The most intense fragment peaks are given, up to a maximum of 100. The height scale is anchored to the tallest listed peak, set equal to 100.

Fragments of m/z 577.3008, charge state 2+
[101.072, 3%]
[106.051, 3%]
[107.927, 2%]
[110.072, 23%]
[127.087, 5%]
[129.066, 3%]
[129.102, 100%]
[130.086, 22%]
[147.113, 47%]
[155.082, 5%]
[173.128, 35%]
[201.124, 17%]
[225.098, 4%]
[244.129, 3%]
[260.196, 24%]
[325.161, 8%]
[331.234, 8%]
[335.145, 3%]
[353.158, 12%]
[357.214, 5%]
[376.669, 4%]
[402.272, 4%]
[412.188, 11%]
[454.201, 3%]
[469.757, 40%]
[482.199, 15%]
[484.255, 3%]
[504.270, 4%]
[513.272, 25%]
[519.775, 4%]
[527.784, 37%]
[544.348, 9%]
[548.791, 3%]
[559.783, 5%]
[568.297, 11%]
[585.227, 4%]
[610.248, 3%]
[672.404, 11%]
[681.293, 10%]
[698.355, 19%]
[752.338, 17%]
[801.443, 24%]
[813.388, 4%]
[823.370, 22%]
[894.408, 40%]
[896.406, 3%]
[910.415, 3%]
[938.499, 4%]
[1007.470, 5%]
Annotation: 101.072 a2, 110.072 imm H, 129.066 b2, 129.102 y1-H2O, 130.086 y1-NH3, 147.113 y1, 225.098 SH internal, 260.196 y2, 325.161 a4, 331.234 y3, 335.145 b4-H2O, 353.158 b4, 376.669 b8++, 402.272 y4, 412.188 b9++, 454.201 a5, 469.757 y9++, 482.199 b5, 504.270 y10-H2O++, 513.272 y10++, 544.348 y6, 548.791 y11++, 568.297 p-H2O++, 672.404 y7, 681.293 b7, 752.338 b8, 801.443 y8, 823.370 b9, 894.408 b10, 938.499 y9
Best match: GASHEQAAAALK [0.99]
PTMs: none; Calculated mass: 1152.5887 Da; Mass error: -1.5 ppm; Share of listed intensity explained: 76%; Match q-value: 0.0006; From protein: Disks large homolog 2 (Dlg2, Q91XM9); Location: 477-488; Taxon: Mus musculus; Observed mass: 1152.587 Da

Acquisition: Sample source (organism): Mus musculus. Recorded for this sample: material: brain. The peptides come from proteins digested with trypsin. MS/MS acquired on Q Exactive.